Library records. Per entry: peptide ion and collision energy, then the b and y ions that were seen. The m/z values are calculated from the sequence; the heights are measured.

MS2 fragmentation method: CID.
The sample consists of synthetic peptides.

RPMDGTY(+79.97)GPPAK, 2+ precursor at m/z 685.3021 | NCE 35
-----
1223.491 ; intensité 230 = b11
1213.496 ; intensité 50 = y11
1116.443 ; intensité 1000 = y10
1055.402 ; intensité 40 = b9
985.403 ; intensité 280 = y9
958.349 ; intensité 120 = b8
901.327 ; intensité 60 = b7
870.376 ; intensité 810 = y8
813.354 ; intensité 10 = y7
712.307 ; intensité 30 = y6
658.298 ; intensité 300 = b6
612.249 ; intensité 170 = b11++
607.252 ; intensité 60 = y11++
576.731 ; intensité 80 = b10++
557.250 ; intensité 90 = b5
528.204 ; intensité 50 = b9++
500.229 ; intensité 660 = b4
479.678 ; intensité 40 = b8++
469.277 ; intensité 90 = y5
451.167 ; intensité 30 = b7++
435.691 ; intensité 20 = y8++
412.255 ; intensité 50 = y4
385.202 ; intensité 40 = b3
329.652 ; intensité 50 = b6++
315.203 ; intensité 70 = y3
254.161 ; intensité 560 = b2
-----

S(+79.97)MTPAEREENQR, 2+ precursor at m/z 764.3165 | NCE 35
-----
1353.514 ; intensité 20 = b11
1128.539 ; intensité 20 = y9
1111.413 ; intensité 50 = b9
1031.486 ; intensité 10 = y8
982.370 ; intensité 30 = b8
831.407 ; intensité 50 = y6
697.226 ; intensité 110 = b6
680.817 ; intensité 1000 = y11++
677.261 ; intensité 20 = b11++
675.306 ; intensité 20 = y5
615.297 ; intensité 560 = y10++
564.773 ; intensité 930 = y9++
556.210 ; intensité 40 = b9++
546.263 ; intensité 80 = y4
516.247 ; intensité 20 = y8++
480.728 ; intensité 20 = y7++
417.220 ; intensité 120 = y3
416.207 ; intensité 80 = y6++
-----

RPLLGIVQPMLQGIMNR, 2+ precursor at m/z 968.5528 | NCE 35
-----
1779.997 ; intensité 1000 = y16
1761.987 ; intensité 636 = b16
1682.944 ; intensité 273 = y15
1647.944 ; intensité 182 = b15
1569.860 ; intensité 273 = y14
1516.903 ; intensité 364 = b14
1456.776 ; intensité 364 = y13
1403.819 ; intensité 182 = b13
1399.755 ; intensité 182 = y12
1346.798 ; intensité 545 = b12
1286.671 ; intensité 545 = y11
1218.739 ; intensité 364 = b11
1187.602 ; intensité 545 = y10
1105.655 ; intensité 364 = b10
1059.544 ; intensité 909 = y9
890.502 ; intensité 91 = y16++
877.562 ; intensité 909 = b8
831.451 ; intensité 182 = y7
749.503 ; intensité 273 = b7
718.366 ; intensité 182 = y6
702.413 ; intensité 91 = b13++
650.435 ; intensité 182 = b6
590.308 ; intensité 182 = y5
537.351 ; intensité 182 = b5
487.811 ; intensité 91 = b9++
-----

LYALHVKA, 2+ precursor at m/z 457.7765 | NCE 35
-----
801.462 ; intensité 117 = y7
697.403 ; intensité 117 = b6
638.398 ; intensité 1000 = y6
598.335 ; intensité 83 = b5
567.361 ; intensité 150 = y5
413.253 ; intensité 783 = b7++
401.235 ; intensité 167 = y7++
349.205 ; intensité 33 = b6++
348.192 ; intensité 167 = b3
319.703 ; intensité 67 = y6++
317.218 ; intensité 300 = y3
277.155 ; intensité 317 = b2
227.642 ; intensité 50 = y4++
218.150 ; intensité 100 = y2
-----

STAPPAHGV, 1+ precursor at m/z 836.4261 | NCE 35
-----
719.347 ; intensité 70 = b8
662.326 ; intensité 270 = b7
648.346 ; intensité 130 = y7
577.309 ; intensité 1000 = y6
525.267 ; intensité 10 = b6
480.257 ; intensité 50 = y5
312.167 ; intensité 70 = y3
-----

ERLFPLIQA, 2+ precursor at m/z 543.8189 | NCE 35
-----
869.524 ; intensité 340 = b7
756.440 ; intensité 100 = b6
499.295 ; intensité 1000 = b8++
435.266 ; intensité 290 = b7++
399.235 ; intensité 30 = b3
378.724 ; intensité 20 = b6++
331.198 ; intensité 50 = y3
286.151 ; intensité 20 = b2
218.114 ; intensité 130 = y2
-----

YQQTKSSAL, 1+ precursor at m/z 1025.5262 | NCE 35
-----
894.432 ; intensité 1000 = b8
823.394 ; intensité 290 = b7
736.362 ; intensité 420 = b6
734.404 ; intensité 130 = y7
649.330 ; intensité 170 = b5
606.346 ; intensité 200 = y6
521.235 ; intensité 250 = b4
505.298 ; intensité 130 = y5
420.188 ; intensité 130 = b3
292.129 ; intensité 40 = b2
-----

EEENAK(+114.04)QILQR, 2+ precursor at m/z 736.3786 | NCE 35
-----
1297.638 ; intensité 170 = b10
1213.665 ; intensité 40 = y9
1169.580 ; intensité 180 = b9
1084.622 ; intensité 180 = y8
1056.496 ; intensité 250 = b8
970.579 ; intensité 270 = y7
943.412 ; intensité 80 = b7
899.542 ; intensité 550 = y6
815.353 ; intensité 170 = b6
671.857 ; intensité 90 = y10++
657.404 ; intensité 1000 = y5
607.336 ; intensité 330 = y9++
573.215 ; intensité 90 = b5
542.815 ; intensité 210 = y8++
529.346 ; intensité 600 = y4
502.178 ; intensité 20 = b4
485.793 ; intensité 100 = y7++
450.275 ; intensité 30 = y6++
416.262 ; intensité 960 = y3
388.135 ; intensité 20 = b3
303.178 ; intensité 440 = y2
259.092 ; intensité 20 = b2
-----

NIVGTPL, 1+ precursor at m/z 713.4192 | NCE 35
-----
582.325 ; intensité 20 = b6
486.292 ; intensité 130 = y5
485.272 ; intensité 1000 = b5
387.224 ; intensité 30 = y4
384.224 ; intensité 20 = b4
330.202 ; intensité 20 = y3
327.203 ; intensité 110 = b3
229.155 ; intensité 60 = y2
228.134 ; intensité 30 = b2
-----